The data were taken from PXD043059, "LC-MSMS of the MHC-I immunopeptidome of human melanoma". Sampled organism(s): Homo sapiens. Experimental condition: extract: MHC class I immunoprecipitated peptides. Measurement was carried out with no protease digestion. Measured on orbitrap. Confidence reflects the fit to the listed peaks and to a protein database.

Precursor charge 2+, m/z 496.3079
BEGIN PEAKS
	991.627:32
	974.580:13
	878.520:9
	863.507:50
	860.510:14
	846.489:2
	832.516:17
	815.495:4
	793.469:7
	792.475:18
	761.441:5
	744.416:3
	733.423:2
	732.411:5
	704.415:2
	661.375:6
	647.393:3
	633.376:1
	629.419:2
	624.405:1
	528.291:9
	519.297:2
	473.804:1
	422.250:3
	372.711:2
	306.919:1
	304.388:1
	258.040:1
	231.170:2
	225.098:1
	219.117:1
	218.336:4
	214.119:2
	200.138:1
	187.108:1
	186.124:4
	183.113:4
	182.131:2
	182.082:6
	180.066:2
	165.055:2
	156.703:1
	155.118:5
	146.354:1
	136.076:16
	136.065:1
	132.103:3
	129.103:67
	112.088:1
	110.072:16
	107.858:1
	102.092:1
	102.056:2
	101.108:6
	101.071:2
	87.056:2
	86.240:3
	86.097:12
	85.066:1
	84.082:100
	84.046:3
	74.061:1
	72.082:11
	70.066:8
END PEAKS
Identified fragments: 132.10 y1+ | 231.17 y2+ | 629.42 y5+ | 792.48 y6+ | 863.51 y7+ | 200.14 b2+ | 519.30 b4+ | 647.39 b5+ | 761.44 b6+ | 860.51 b7+ | 846.49 y7-NH3+ | 182.13 b2-H2O+ | 183.11 b2-NH3+ | 744.42 b6-NH3+ | 372.71 b6-NH3++ | 422.25 b7-NH3++ | 101.11 a1+ | 832.52 a7+ | 72.08 immonium V | 84.08 immonium K-NH3 | 86.10 immonium L/I | 87.06 immonium N | 112.09 immonium R-NH3 | 136.08 immonium Y
Top candidate: KAYRKNVL
Confidence in the match: confident, 99%
Modifications: none | Share of listed intensity explained: 54% | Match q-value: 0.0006 | From protein: Translation factor GUF1, mitochondrial (GUF1, Q8N442) | Location: 614-621 | Organism: Homo sapiens | Precursor neutral mass: 990.601 Da | Order taken from the database: none